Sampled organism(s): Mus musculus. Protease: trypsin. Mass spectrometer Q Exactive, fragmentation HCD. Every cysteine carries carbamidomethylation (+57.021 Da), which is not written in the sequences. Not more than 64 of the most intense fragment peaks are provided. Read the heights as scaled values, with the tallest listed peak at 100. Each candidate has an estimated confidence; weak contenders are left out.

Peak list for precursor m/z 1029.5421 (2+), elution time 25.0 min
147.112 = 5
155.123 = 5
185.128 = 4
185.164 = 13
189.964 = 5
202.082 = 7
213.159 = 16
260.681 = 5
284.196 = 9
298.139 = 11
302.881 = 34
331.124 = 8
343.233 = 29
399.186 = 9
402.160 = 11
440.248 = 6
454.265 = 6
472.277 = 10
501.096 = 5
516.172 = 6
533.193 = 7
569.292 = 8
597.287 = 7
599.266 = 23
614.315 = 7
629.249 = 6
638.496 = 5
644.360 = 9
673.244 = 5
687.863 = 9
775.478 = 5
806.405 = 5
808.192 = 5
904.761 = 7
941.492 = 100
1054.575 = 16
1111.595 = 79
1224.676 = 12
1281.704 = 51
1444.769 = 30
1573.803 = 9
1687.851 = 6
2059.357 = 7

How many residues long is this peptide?
20 amino acid residues.

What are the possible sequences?
VLASNEYGIGLPAETAEPVK 99%

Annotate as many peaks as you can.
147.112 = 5 [y1]
155.123 = 5 [?]
185.128 = 4 [internal LA]
185.164 = 13 [a2]
189.964 = 5 [?]
202.082 = 7 [internal SN]
213.159 = 16 [b2]
260.681 = 5 [?]
284.196 = 9 [b3]
298.139 = 11 [internal PAE]
302.881 = 34 [?]
331.124 = 8 [internal SNE]
343.233 = 29 [y3]
399.186 = 9 [internal PAET]
402.160 = 11 [internal ASNE]
440.248 = 6 [?]
454.265 = 6 [y4-H2O]
472.277 = 10 [y4]
501.096 = 5 [?]
516.172 = 6 [?]
533.193 = 7 [?]
569.292 = 8 [?]
597.287 = 7 [b6-NH3]
599.266 = 23 [internal PAETAE]
614.315 = 7 [b6]
629.249 = 6 [?]
638.496 = 5 [?]
644.360 = 9 [y6]
673.244 = 5 [?]
687.863 = 9 [?]
775.478 = 5 [?]
806.405 = 5 [?]
808.192 = 5 [?]
904.761 = 7 [?]
941.492 = 100 [y9]
1054.575 = 16 [y10]
1111.595 = 79 [y11]
1224.676 = 12 [y12]
1281.704 = 51 [y13]
1444.769 = 30 [y14]
1573.803 = 9 [y15]
1687.851 = 6 [y16]
2059.357 = 7 [?]

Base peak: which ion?
That peak, m/z 941.492, is y9: the last 9 residues (PAETAEPVK), charge 1+.